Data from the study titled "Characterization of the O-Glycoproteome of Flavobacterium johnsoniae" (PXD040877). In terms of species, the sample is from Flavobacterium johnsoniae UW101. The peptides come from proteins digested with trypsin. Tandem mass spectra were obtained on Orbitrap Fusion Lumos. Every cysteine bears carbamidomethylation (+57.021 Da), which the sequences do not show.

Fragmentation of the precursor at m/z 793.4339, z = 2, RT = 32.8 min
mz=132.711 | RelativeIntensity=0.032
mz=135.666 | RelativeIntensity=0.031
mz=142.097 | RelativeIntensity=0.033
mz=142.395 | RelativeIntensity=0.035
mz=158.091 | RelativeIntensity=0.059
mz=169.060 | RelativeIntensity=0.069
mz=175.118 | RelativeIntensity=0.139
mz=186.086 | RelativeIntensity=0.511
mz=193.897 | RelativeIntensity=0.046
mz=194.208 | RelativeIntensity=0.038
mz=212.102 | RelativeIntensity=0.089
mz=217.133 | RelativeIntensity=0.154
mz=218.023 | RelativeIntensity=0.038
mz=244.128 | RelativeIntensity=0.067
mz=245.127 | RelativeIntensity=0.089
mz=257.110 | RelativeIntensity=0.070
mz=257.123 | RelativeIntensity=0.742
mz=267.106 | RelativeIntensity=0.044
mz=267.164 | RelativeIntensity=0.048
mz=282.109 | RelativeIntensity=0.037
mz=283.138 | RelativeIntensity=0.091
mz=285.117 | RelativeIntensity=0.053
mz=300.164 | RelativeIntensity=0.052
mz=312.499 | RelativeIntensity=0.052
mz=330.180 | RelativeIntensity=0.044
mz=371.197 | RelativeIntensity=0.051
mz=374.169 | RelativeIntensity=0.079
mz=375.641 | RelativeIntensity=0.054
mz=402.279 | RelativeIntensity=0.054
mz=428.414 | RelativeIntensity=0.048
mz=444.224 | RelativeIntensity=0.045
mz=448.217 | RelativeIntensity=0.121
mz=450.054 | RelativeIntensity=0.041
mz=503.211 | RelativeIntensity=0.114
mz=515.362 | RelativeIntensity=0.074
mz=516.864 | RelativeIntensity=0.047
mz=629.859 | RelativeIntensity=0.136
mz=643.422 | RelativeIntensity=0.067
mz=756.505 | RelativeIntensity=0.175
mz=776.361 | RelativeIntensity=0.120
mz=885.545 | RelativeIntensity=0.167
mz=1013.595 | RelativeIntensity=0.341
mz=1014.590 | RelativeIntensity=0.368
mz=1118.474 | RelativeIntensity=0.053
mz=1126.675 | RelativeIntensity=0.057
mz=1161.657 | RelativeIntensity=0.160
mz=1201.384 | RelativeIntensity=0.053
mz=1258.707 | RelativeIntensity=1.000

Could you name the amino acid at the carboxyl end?
Arginine (R).

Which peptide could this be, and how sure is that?
ANAAPFEELQLVKR - secure

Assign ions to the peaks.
{"158.091": "a_2", "169.060": "b_2-17", "175.118": "y_1", "186.086": "b_2", "217.133": "internal-PF-28", "245.127": "internal-PF", "257.123": "b_3", "374.169": "internal-PFE", "402.279": "y_3", "503.211": "internal-PFEE", "515.362": "y_4", "629.859": "y_10(2+)", "643.422": "y_5", "756.505": "y_6", "885.545": "y_7", "1014.590": "y_8", "1161.657": "y_9", "1258.707": "y_10"}